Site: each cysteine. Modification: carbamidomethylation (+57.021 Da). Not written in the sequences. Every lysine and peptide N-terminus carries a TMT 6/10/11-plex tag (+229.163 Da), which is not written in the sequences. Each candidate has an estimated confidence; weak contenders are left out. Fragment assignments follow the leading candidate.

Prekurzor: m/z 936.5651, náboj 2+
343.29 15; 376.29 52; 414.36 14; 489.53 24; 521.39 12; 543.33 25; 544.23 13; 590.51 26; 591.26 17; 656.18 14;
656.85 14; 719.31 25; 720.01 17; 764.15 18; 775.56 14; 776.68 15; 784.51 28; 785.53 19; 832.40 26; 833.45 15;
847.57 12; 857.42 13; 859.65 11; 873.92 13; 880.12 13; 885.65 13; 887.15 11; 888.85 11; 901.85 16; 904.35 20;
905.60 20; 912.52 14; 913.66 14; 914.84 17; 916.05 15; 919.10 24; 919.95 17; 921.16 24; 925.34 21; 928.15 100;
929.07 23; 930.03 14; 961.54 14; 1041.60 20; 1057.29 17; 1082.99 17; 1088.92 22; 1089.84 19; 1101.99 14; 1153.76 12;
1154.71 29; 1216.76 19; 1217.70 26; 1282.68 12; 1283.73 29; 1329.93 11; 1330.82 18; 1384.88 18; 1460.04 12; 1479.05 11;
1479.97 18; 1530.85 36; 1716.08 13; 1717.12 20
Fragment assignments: 376.29 -> y(1); 489.53 -> y(2); 590.51 -> y(3); 719.31 -> y(4); 832.40 -> y(5); 1088.92 -> y(7); 1216.76 -> y(8); 1329.93 -> y(9); 343.29 -> b(1); 414.36 -> b(2); 543.33 -> b(3); 784.51 -> b(5); 912.52 -> b(6); 1153.76 -> b(8); 1282.68 -> b(9); 1479.97 -> b(11)-NH3; 833.45 -> y(5)+i; 1089.84 -> y(7)+i
Assignment: IAELQQQLETIK
Assignment confidence: 99%
Could also be: none
Mass error: +1.2 ppm | Matched intensity: 30% | Backbone bonds with an ion: 11 of 11 | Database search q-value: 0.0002 | Source protein: Nucleoprotein TPR (PAPYR_10645, A0ABQ8U850) | Position in protein: 1036-1047 | Taxon: Paratrimastix pyriformis | Stretches of unproven order: none

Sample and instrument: Sample source (organism): Paratrimastix pyriformis. Conditions of this sample: material: cells; tmt channels: differential centrifugation subcellular fractions (LOPIT). Cleavage enzyme: trypsin. Instrument = Orbitrap Fusion; fragmentation = CID. Fragment tolerance: 0.5 m/z.